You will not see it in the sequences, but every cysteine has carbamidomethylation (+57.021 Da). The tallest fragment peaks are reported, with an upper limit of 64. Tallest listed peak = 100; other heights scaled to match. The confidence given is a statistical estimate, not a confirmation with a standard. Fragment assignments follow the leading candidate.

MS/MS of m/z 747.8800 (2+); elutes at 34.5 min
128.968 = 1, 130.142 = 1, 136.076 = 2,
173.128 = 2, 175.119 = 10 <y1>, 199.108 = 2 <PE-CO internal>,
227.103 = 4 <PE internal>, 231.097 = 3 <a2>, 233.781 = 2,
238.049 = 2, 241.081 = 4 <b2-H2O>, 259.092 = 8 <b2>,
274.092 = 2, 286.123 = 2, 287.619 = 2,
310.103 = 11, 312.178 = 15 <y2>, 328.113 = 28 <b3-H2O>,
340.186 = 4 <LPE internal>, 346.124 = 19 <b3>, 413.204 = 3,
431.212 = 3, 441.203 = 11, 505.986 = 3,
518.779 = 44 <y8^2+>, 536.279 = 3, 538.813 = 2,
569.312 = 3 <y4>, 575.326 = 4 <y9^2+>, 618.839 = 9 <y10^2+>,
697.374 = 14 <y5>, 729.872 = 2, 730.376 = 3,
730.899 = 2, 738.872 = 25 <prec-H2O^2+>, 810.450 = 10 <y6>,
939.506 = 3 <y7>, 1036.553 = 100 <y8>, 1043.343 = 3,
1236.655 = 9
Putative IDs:
* EESLPEIQKEHR	high
PTMs: none
Calculated mass: 1493.7474 Da
Explained intensity: 81%
From protein: Structural maintenance of chromosomes protein 4 (SMC4, Q9NTJ3)
Stretches of unproven order: K9-E10

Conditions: Organism: Homo sapiens. The fragments were produced by HCD.